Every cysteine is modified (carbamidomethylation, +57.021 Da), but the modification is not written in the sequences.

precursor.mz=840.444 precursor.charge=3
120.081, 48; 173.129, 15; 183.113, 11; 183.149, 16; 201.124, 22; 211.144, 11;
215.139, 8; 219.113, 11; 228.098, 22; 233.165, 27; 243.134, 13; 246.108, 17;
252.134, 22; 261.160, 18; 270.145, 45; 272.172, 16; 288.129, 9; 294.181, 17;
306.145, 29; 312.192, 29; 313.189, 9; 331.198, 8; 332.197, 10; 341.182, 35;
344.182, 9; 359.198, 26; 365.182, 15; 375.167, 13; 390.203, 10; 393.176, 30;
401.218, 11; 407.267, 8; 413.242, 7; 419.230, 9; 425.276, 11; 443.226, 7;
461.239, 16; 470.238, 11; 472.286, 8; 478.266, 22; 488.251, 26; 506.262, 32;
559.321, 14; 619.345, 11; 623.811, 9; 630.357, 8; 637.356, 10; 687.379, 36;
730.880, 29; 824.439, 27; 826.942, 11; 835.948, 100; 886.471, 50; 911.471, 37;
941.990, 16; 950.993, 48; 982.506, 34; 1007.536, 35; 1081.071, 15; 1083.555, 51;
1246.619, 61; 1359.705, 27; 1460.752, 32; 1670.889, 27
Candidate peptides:
- LSSAFIETPITLYTASHGASLSPR (99%)
Monoisotopic mass: 2518.3068 Da; Protein match: Filensin (BFSP1, Q06002); Stretches of unproven order: L1-S2, S3-F5, P9-I10, P23-R24
Peak assignments:
272.172  y2
472.286  y4
559.321  y5
630.357  y6
687.379  y7
824.439  y8
911.471  y9
982.506  y10
1083.555  y11
1246.619  y12
623.811  y12 2+
1359.705  y13
1460.752  y14
730.880  y14 2+
1670.889  y16
835.948  y16 2+
886.471  y17 2+
950.993  y18 2+
1007.536  y19 2+
201.124  b2
506.262  b5
619.345  b6
1081.071  b21 2+
826.942  y16-H2O 2+
941.990  y18-H2O 2+
183.113  b2-H2O
270.145  b3-H2O
341.182  b4-H2O
488.251  b5-H2O
173.129  a2
478.266  a5
183.149  internal-PI-CO
211.144  internal-PI
215.139  internal-IT
219.113  internal-AF
228.098  internal-SSA-H2O
233.165  internal-FI-CO
243.134  internal-IE
246.108  internal-SSA
261.160  internal-FI
294.181  internal-TPI-H2O
306.145  internal-SAF
312.192  internal-TPI
332.197  internal-AFI
344.182  internal-IET
390.203  internal-FIE
393.176  internal-SSAF
413.242  internal-TPIT
419.230  internal-SAFI
425.276  internal-PITL
461.239  internal-AFIE
120.081  F immonium

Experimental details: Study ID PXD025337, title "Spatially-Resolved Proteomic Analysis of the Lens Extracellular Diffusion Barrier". Biological source: Bos taurus. Experimental condition: material: lens cortex (laser capture microdissected). Enzyme: trypsin. Fragmentation: HCD; instrument: Q Exactive Plus.